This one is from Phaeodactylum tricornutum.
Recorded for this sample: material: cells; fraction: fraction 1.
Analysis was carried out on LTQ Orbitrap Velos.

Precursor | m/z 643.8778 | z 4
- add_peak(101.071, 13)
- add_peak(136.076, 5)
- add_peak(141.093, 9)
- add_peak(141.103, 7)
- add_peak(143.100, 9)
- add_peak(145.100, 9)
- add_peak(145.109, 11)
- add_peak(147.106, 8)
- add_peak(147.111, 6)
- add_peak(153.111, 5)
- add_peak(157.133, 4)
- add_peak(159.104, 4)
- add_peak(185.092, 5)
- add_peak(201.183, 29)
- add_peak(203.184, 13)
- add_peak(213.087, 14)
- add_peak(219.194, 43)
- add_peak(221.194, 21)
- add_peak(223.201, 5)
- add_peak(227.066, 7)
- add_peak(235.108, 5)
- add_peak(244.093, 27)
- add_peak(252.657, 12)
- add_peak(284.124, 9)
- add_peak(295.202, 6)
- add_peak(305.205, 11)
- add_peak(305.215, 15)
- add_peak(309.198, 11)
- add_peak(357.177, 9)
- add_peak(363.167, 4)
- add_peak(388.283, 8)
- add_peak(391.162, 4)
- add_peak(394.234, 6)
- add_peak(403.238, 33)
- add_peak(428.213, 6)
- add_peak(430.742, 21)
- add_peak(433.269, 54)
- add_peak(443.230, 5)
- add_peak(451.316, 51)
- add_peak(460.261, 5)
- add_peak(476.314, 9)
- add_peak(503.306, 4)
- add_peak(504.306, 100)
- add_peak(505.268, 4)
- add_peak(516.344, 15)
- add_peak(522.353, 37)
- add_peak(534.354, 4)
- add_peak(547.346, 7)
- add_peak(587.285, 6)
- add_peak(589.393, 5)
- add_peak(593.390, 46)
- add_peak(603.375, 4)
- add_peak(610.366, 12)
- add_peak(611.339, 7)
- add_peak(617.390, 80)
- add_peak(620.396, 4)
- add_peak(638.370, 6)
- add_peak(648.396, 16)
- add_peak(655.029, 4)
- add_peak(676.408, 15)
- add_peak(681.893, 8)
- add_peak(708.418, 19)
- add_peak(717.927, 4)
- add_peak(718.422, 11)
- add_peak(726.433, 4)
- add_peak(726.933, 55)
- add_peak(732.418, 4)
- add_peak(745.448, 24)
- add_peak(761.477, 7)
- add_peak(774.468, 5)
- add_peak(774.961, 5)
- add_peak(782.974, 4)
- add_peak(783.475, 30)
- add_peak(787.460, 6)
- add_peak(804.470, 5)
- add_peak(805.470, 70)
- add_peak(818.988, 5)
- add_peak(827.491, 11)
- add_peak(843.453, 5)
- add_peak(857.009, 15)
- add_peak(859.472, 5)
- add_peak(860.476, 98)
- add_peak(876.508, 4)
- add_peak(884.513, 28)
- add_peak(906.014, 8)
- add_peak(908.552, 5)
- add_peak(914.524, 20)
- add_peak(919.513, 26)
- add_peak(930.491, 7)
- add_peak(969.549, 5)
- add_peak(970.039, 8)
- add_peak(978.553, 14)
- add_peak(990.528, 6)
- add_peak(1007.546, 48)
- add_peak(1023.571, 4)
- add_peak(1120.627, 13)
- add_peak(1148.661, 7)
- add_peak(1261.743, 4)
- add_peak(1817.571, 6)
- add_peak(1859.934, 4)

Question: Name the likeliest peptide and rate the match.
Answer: [iTRAQ8plex]-QAIQDFLTK[iTRAQ8plex]NPDAAK[iTRAQ8plex] (near certain)

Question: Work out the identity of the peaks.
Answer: 451.316 (y1) | 522.353 (y2) | 593.390 (y3) | 708.418 (y4) | 805.470 (y5) | 403.238 (y5++) | 919.513 (y6) | 460.261 (y6++) | 676.408 (y7++) | 726.933 (y8++) | 783.475 (y9++) | 857.009 (y10++) | 914.524 (y11++) | 978.553 (y12++) | 433.269 (b1) | 504.306 (b2) | 617.390 (b3) | 745.448 (b4) | 860.476 (b5) | 1007.546 (b6) | 1120.627 (b7) | 827.491 (b9++) | 884.513 (b10++) | 787.460 (y5-H2O) | 394.234 (y5-H2O++) | 717.927 (y8-H2O++) | 718.422 (y8-NH3++) | 774.468 (y9-H2O++) | 774.961 (y9-NH3++) | 906.014 (y11-NH3++) | 969.549 (y12-H2O++) | 970.039 (y12-NH3++) | 843.453 (b5-NH3) | 476.314 (a2) | 589.393 (a3) | 185.092 (int PD-CO) | 213.087 (int PD) | 244.093 (int QD) | 284.124 (int PDA) | 357.177 (int IQD) | 391.162 (int QDF) | 428.213 (int AIQD) | 516.344 (int TK[iTRAQ8plex]-H2O) | 534.354 (int TK[iTRAQ8plex]) | 547.346 (int K[iTRAQ8plex]N) | 648.396 (int TK[iTRAQ8plex]N) | 761.477 (int LTK[iTRAQ8plex]N) | 101.071 (imm(Q)) | 305.215 (tag ion)